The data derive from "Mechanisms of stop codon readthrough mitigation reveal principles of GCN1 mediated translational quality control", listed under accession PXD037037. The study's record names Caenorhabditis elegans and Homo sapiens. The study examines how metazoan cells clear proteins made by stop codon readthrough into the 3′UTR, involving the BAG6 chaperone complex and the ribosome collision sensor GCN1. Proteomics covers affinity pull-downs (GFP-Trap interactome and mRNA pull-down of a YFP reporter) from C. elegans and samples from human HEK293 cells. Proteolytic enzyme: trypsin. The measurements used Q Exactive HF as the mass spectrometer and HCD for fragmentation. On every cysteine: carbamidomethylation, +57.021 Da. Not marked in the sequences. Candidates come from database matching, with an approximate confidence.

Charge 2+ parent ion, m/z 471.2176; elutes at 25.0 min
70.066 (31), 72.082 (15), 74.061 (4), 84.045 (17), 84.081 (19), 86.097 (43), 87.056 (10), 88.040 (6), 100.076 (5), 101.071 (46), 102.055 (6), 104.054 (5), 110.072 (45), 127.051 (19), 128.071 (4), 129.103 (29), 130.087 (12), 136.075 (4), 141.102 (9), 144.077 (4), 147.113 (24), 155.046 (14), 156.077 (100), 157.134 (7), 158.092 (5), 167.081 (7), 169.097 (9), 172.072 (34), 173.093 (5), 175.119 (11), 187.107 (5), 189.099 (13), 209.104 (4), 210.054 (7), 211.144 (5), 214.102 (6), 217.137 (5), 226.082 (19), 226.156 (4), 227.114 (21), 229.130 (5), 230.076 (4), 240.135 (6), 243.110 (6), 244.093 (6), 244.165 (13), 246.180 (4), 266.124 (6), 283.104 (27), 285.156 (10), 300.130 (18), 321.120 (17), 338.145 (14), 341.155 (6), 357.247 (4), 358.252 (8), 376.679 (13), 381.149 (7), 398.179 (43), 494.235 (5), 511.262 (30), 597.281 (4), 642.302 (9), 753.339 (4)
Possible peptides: {"GNQMLGNAH": "99%"}
Modified residues: none; Formula: C37H60N14O13S; Share of listed intensity explained: 56%; Bonds covered: 7 of 8; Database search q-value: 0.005; Protein match: Large ribosomal subunit protein eL13 (rpl-13, P91128); Taxon: Caenorhabditis elegans; Cleavage: one end was not made by the enzyme; Order not shown by the fragments: G1-N2
Annotation: {"84.045": "immonium Q-NH3", "86.097": "immonium L/I", "87.056": "immonium N", "101.071": "immonium Q", "104.054": "immonium M", "110.072": "immonium H", "144.077": "a2", "155.046": "b2-NH3", "156.077": "y1", "172.072": "b2", "209.104": "y2-H2O", "227.114": "y2", "243.110": "internal-NQ", "283.104": "b3-NH3", "285.156": "internal-LGN", "300.130": "b3", "341.155": "y3", "381.149": "y4-NH3", "398.179": "y4", "494.235": "y5-NH3", "511.262": "y5", "642.302": "y6", "753.339": "y7-NH3"}